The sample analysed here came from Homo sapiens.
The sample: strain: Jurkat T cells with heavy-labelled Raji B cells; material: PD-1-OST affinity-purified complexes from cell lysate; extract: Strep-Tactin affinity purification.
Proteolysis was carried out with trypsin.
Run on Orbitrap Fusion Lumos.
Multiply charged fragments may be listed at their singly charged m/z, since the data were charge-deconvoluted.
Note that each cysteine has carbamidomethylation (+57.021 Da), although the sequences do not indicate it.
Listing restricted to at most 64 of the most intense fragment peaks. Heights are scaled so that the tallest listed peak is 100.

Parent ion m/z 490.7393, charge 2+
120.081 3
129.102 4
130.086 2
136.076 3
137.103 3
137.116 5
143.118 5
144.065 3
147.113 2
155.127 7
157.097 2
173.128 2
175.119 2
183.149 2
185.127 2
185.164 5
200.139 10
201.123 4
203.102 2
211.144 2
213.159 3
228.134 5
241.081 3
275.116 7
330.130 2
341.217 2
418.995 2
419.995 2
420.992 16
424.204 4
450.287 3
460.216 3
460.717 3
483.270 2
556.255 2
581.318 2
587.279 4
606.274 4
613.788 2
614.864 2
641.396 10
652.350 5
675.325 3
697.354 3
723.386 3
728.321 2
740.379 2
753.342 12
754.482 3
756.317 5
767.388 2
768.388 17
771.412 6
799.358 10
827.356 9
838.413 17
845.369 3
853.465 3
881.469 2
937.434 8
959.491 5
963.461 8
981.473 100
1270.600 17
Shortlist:
#1 NLFEEYR[+10.0083] (doubtful)
Precursor neutral mass: 979.464 Da
Assignments:
ion	m/z
Imm-F	120.081
Imm-Y	136.076
y1	185.127
a2	200.139
b2	228.134
y3-NH3	460.216
y4	606.274
y5	753.342